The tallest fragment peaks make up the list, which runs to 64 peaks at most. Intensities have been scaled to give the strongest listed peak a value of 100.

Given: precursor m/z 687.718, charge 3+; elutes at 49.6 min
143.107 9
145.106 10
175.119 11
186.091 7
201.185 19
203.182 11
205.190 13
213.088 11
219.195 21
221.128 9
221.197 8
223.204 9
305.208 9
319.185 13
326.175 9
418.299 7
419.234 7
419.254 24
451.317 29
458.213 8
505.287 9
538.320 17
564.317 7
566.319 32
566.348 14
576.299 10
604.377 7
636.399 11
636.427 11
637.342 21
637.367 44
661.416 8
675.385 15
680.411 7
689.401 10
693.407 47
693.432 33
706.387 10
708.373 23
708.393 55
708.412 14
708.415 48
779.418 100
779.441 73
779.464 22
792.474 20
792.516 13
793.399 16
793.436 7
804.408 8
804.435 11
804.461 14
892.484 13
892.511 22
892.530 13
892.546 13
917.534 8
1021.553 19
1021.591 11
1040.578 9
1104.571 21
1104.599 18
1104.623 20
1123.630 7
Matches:
* (itraq8)-NFAAALETFVGGQK(itraq8) [near certain]
Modifications: an iTRAQ 8-plex tag on the N-terminus and an iTRAQ 8-plex tag on K14
Chemical formula: C80[13C]14H149N23[15N]2O26
Share of listed intensity explained: 34%
Bond coverage: 11 of 13
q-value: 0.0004
Stretches of unproven order: T8-F9, G12-Q13
Assigned peaks:
* 419.25 = b1
* 451.32 = y1
* 538.32 = a2
* 566.32 = b2
* 636.40 = y3
* 637.37 = b3
* 693.43 = y4
* 708.39 = b4
* 779.44 = b5
* 792.47 = y5
* 892.51 = b6
* 1021.55 = b7
* 1104.60 = b8-H2O

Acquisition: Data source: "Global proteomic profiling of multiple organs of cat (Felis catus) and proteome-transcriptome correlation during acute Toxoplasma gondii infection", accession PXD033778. Biological source: Felis catus. The sample: time: 7 days post-infection. Protein cleavage by trypsin. MS instrument: TripleTOF 5600.